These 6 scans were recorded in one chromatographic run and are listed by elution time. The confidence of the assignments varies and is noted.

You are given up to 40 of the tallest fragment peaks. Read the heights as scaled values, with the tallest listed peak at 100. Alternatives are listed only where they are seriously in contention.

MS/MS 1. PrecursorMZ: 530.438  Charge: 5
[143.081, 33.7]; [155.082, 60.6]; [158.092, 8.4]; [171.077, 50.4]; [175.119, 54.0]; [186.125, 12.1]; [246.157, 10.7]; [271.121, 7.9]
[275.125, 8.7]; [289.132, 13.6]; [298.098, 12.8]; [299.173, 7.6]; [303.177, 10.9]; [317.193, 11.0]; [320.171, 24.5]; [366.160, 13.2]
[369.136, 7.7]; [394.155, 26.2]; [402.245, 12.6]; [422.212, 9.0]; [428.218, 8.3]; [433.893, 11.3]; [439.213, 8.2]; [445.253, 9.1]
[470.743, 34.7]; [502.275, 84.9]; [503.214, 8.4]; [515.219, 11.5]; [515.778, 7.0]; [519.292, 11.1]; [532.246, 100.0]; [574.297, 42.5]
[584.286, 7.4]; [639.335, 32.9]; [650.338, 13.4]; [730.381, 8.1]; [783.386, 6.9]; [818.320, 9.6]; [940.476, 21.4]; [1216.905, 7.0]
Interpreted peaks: 502.275 = y5, 155.082 = internal GP, 175.119 = y1, 470.743 = y9^2, 143.081 = internal AA, 639.335 = y6, 394.155 = b3, 320.171 = y6^2, 940.476 = y9, 289.132 = internal C(cam)K, 366.160 = a3, 298.098 = internal HC(cam), 317.193 = y3, 246.157 = y2, 818.320 = b7, 445.253 = y4, 422.212 = y8^2, 275.125 = internal HH, 158.092 = y1-NH3, 439.213 = internal PGFH, 369.136 = internal HC(cam)A
Putative IDs:
- C(pyrocam)LHHTEGPHC(cam)AHC(cam)KPGFHGQAAR	0.40

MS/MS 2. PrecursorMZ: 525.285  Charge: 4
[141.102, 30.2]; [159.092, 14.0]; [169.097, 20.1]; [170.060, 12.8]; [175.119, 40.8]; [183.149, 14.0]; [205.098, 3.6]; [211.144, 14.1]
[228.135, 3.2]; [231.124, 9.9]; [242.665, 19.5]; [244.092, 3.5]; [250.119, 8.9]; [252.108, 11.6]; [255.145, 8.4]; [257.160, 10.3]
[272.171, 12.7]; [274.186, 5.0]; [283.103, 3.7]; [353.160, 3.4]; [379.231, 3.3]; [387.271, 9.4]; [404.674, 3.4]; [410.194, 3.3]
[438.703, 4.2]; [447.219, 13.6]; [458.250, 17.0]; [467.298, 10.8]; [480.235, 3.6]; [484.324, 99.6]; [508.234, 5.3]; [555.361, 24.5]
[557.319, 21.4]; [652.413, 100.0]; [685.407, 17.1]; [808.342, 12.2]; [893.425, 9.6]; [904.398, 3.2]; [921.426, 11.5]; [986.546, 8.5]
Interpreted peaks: 484.324 = y4, 175.119 = y1, 242.665 = y4^2, 211.144 = b2, 183.149 = a2, 467.298 = y4-NH3, 257.160 = y2-NH3, 387.271 = y3, 274.186 = y2
Putative IDs:
- IPLSEMMC(cam)RDLPGLPLVR as its M+1 isotope	0.90

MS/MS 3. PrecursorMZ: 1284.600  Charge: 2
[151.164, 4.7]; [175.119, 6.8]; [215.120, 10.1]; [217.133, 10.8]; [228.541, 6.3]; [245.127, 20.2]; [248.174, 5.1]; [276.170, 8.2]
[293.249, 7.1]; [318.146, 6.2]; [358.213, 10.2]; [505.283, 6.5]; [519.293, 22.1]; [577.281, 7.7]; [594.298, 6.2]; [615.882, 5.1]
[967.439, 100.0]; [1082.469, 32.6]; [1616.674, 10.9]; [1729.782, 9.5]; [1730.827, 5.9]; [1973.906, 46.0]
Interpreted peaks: 967.439 = y8, 1973.906 = y16, 1082.469 = y9, 245.127 = y2-NH3, 1616.674 = y13, 358.213 = internal PFL, 1729.782 = y14, 276.170 = b2, 577.281 = b5-H2O, 175.119 = y1, 505.283 = internal PFLF, 594.298 = y5, 248.174 = a2
Putative IDs:
- KFSTMPFLFC(cam)NIN(deam)NVC(cam)NFASR	0.90

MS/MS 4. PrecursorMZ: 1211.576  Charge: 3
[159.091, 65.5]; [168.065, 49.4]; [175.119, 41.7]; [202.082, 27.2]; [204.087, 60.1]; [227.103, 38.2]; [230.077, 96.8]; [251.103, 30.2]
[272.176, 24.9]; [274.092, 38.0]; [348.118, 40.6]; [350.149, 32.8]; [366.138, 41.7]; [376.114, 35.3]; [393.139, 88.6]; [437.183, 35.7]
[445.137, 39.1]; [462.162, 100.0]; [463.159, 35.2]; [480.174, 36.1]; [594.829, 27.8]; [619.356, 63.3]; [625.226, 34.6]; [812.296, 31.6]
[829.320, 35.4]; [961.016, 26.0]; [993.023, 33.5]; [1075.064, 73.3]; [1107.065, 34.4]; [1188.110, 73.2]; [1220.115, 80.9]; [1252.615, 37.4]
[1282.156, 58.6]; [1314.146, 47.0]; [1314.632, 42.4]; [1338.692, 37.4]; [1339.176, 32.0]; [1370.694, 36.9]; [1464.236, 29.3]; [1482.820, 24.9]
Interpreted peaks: no ion series assigned
Putative IDs: unidentified

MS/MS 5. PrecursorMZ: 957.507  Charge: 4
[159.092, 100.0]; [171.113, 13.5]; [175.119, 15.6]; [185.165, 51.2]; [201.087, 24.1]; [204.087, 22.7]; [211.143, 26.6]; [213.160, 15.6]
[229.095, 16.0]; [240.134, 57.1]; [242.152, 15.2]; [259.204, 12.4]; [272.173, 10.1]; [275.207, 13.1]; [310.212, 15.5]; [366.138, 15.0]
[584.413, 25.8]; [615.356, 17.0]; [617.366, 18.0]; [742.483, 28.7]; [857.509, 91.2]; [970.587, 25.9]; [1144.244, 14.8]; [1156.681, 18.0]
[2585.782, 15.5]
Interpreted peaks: 159.092 = Imm-W, 857.509 = y8, 185.165 = a2, 742.483 = y7, 211.143 = internal PL, 970.587 = y9, 584.413 = y5, 201.087 = internal AE, 617.366 = b5, 1156.681 = y10, 213.160 = b2, 310.212 = internal PLV, 242.152 = internal GIA, 171.113 = internal GI, 275.207 = y2
Putative IDs:
- VIEKFPAPVHIC(cam)VSWESSSGIAEFWIN(deam)GTPLVKK	0.60

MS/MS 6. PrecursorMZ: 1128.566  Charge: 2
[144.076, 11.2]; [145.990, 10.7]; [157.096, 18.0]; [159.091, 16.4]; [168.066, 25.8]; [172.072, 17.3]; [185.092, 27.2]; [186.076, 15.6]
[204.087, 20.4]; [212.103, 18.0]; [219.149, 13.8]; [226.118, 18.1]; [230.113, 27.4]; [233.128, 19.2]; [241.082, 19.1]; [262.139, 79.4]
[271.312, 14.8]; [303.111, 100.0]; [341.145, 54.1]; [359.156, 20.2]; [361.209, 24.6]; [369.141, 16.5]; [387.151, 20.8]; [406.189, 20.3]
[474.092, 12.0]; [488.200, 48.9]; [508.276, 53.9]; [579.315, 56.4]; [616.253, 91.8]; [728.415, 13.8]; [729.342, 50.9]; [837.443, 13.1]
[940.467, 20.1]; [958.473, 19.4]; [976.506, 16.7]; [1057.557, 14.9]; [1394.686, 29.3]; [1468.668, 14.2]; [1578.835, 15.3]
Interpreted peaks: 616.253 = b5, 262.139 = y2, 579.315 = y5, 341.145 = b3-H2O, 508.276 = y4, 729.342 = b6, 488.200 = b4, 230.113 = b2, 361.209 = y3, 387.151 = internal EEQ, 359.156 = b3, 940.467 = b8-H2O, 212.103 = b2-H2O, 369.141 = internal EEQ-H2O, 1057.557 = b9
Putative IDs:
- (cam)-ATEEQLKTVMENFVAFVDK	0.75

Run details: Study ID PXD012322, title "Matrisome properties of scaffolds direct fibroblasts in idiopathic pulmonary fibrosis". The sample was prepared from Homo sapiens. Recorded for this sample: clinical group: healthy. Digestion was done with trypsin. Mass spectrometer: Q Exactive. Fragmentation method: HCD.